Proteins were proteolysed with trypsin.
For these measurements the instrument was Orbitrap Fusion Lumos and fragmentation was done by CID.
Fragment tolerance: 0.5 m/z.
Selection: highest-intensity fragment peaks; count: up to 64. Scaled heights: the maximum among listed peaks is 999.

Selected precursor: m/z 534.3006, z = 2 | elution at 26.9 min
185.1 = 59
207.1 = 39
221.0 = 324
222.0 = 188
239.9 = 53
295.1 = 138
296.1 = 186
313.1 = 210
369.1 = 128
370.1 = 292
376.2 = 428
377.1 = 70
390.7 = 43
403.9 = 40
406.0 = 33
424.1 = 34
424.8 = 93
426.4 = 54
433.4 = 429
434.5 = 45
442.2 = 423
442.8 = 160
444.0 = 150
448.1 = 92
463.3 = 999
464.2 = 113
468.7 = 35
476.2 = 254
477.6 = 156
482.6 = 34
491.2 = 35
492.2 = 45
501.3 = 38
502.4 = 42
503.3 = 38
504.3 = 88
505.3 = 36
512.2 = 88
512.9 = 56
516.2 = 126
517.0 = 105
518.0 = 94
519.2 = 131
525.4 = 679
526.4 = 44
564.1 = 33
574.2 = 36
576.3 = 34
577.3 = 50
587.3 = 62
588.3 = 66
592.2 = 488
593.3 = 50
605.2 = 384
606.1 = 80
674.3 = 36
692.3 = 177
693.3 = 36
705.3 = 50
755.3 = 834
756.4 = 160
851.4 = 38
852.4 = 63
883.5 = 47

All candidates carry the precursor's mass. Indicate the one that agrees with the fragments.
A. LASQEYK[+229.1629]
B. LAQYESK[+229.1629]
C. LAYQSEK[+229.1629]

B fits best. Count the b and y ions that match: 6 for A, 12 for B and 9 for C.

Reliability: 99%
Fragment ions: {"185.1": "b2", "295.1": "b3-H2O", "296.1": "b3-NH3", "313.1": "b3", "376.2": "y1", "377.1": "y1 13C", "433.4": "y5-H2O++", "442.2": "y5++", "463.3": "y2", "464.2": "y2 13C", "476.2": "b4", "525.4": "parent-H2O++", "574.2": "y3-H2O", "577.3": "a5", "587.3": "b5-H2O", "588.3": "b5-NH3", "592.2": "y3", "593.3": "y3 13C", "605.2": "b5", "606.1": "b5 13C", "674.3": "b6-H2O", "692.3": "b6", "693.3": "b6 13C", "755.3": "y4", "756.4": "y4 13C", "883.5": "y5"}